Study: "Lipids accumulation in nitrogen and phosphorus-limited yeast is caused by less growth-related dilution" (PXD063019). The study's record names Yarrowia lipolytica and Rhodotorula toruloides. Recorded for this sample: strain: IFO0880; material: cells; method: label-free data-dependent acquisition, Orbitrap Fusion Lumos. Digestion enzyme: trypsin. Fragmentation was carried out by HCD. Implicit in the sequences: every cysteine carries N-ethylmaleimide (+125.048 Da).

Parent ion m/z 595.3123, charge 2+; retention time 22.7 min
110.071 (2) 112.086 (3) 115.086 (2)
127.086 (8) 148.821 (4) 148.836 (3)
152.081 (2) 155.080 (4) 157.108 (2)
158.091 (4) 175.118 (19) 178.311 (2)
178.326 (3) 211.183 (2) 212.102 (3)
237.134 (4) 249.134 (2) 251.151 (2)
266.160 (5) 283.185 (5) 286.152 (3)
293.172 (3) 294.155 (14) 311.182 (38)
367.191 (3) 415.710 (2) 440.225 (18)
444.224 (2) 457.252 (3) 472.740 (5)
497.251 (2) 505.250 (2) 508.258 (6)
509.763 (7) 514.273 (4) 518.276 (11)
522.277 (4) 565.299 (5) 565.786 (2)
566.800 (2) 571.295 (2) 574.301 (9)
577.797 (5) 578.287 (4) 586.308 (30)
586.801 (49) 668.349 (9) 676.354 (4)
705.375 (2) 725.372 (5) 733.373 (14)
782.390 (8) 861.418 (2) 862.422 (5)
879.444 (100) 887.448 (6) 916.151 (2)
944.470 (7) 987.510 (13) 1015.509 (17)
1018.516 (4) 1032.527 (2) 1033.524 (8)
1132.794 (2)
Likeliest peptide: GPRPGGPGGPGGAR - 0.99
Mods: none
Error: -1.0 ppm
Measured neutral mass: 1188.610 Da
Stretches of unproven order: P10-G11
Peaks accounted for:
- 112.086: Imm-R-17
- 127.086: a2
- 155.080: b2
- 157.108: y1-18
- 158.091: y1-17
- 175.118: y1
- 212.102: internal PGG
- 283.185: a3
- 286.152: y7^2
- 293.172: b3-18
- 294.155: b3-17
- 311.182: b3
- 367.191: b9^2
- 440.225: y11^2
- 444.224: b11^2
- 457.252: y5
- 472.740: b12^2
- 497.251: y6-17
- 505.250: b6-17
- 508.258: b13^2
- 509.763: y12-17^2
- 514.273: y6
- 518.276: y12^2
- 522.277: b6
- 566.800: y13^2
- 571.295: y7
- 586.308: precursor-18^2
- 586.801: precursor-17^2
- 668.349: y8
- 676.354: b8
- 705.375: a9
- 725.372: y9
- 733.373: b9
- 782.390: y10
- 862.422: y11-17
- 879.444: y11
- 887.448: b11
- 944.470: b12
- 987.510: a13
- 1015.509: b13
- 1018.516: y12-17